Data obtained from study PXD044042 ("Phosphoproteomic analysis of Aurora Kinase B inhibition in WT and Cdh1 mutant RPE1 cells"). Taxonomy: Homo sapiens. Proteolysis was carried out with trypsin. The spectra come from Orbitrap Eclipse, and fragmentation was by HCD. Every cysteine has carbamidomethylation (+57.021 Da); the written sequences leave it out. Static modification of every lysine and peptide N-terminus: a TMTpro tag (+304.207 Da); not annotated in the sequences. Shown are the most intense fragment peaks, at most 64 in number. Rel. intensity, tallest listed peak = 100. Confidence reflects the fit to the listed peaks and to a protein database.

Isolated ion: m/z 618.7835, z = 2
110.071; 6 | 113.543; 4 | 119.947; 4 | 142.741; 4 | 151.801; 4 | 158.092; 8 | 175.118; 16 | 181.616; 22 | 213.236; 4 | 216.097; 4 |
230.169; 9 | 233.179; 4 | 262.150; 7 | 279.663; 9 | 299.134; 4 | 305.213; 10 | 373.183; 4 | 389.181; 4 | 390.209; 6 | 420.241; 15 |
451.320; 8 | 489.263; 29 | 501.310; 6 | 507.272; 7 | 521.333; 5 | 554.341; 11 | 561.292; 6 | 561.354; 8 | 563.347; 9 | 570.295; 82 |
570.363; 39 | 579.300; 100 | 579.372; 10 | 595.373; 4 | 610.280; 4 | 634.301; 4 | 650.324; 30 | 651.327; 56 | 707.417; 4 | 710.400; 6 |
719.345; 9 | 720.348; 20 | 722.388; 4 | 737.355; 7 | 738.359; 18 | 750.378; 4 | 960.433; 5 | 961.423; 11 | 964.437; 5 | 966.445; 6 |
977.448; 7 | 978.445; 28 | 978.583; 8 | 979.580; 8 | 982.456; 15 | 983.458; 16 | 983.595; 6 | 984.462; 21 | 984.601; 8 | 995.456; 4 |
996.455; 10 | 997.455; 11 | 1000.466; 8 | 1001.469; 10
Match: DS[+79.9663]PYQSR
ID confidence: 99%
Runners-up: nothing close
Modified residues: phosphorylation on S2; Elemental formula: C43[13C]7H79N12[15N]2O20P; Monoisotopic mass: 1235.5508 Da; Error: +1.3 ppm; Bonds covered: 5 of 6; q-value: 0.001; Order taken from the database: P3-Y4
What each peak is: {"y(1)-NH3": 158.092, "y(1)": 175.118, "y(2)": 262.150, "tag ion": 305.213, "y(3)-NH3": 373.183, "y(3)": 390.209, "b(1)": 420.241, "b(2)-H3PO4": 489.263, "y(5)": 650.324, "y(6)-H3PO4": 719.345}